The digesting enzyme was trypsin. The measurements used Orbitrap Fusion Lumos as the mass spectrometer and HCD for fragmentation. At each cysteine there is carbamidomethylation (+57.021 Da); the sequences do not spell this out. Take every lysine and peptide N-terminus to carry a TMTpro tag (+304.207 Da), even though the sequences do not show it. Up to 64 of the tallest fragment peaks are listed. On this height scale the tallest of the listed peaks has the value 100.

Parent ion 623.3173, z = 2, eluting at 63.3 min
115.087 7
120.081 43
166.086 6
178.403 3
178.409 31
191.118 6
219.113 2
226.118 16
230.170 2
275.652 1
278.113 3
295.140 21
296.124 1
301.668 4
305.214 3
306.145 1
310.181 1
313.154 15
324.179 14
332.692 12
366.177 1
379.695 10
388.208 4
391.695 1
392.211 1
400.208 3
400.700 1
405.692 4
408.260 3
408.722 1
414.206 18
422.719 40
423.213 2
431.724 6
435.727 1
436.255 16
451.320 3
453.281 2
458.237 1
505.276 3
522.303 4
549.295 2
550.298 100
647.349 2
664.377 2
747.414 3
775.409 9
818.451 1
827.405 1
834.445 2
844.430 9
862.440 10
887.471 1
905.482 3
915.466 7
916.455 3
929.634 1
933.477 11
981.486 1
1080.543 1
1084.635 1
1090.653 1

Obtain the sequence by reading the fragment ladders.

The precursor sits at m/z 623.3173 with charge 2+, so the neutral mass is 1244.620 Da.

In the b series, reading runs from the N-terminus and begins at a proton (1.007):
b1 436.255: +435.248 = M with the terminal +304.21
b2 550.298: +114.043 = N
b3 647.349: +97.051 = P
b4 775.409: +128.060 = Q
b5 862.440: +87.031 = S
b6 933.477: +71.037 = A
b7 1080.543: +147.066 = F
Remaining mass between the last b ion and MH+ - H2O: 147.07 = F

Calculated mass 1244.618 Da; matched peptide MNPQSAFF.

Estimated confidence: high
Peak annotations:
ion	m/z
y1+	166.086
y2+	313.154
b1+	436.255
b2+	550.298
b3+	647.349
b4+	775.409
b5+	862.440
b6+	933.477
b7+	1080.543
b5-H2O+	844.430
b6-H2O+	915.466
b6-NH3+	916.455
a1+	408.260
a2+	522.303
a4+	747.414
a5+	834.445
a6+	905.482
internal-AF-CO	191.118
internal-AF	219.113
internal-PQ	226.118
internal-SAF	306.145
imm. F	120.081
tag ion	305.214